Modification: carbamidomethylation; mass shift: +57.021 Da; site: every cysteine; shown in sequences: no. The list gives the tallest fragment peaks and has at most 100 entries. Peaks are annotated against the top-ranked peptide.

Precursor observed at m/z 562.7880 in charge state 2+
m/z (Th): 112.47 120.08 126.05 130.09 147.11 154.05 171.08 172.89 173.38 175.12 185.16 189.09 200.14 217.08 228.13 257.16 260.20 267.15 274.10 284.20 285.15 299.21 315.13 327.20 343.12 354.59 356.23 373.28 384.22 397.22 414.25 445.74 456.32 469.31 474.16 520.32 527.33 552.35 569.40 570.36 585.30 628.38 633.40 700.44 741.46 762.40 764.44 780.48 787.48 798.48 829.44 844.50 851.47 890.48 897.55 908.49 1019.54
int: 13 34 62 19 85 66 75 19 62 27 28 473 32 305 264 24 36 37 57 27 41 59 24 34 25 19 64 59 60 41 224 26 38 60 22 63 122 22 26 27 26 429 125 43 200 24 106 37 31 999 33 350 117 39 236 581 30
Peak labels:
908.49  y8
189.09  a2
844.50  y8-CH4SO
217.08  b2
633.40  y5
851.47  y7
764.44  y6
147.11  y1
520.32  y4
373.28  y3
274.10  b3
700.44  y6-CH4SO
890.48  y8-H2O
456.32  y4-CH4SO
260.20  y2
569.40  y5-CH4SO
445.74  y8-H2O++
343.12  b4-H2O
474.16  b5-H2O
130.09  y1-NH3
Proposed sequence: SEGSMLM[Oxidation]LLK
Certainty: near certain
Could also be: none found
Formula: C47H85N11O16S2
Precursor mass error: -0.2 ppm
Share of listed intensity explained: 42%
Backbone bonds with an ion: 8 of 9
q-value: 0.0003
Order taken from the database: S1-E2
Looks chimeric with: GGIVGLTLPAAR [z=2] - y1 175.12, b3 228.13, b4 327.20, b5 384.22, y4 414.25, y5 527.33, y6 628.38, y7 741.46, y8 798.48, y9 897.55

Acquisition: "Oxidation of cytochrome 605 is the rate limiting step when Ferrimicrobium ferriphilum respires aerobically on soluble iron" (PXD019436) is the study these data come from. The analysed material came from Ferrimicrobium acidiphilum DSM 19497. Sample details: strain: DSM 19497; material: cells. Proteolysis: trypsin. Data were collected with HCD fragmentation on Orbitrap Fusion.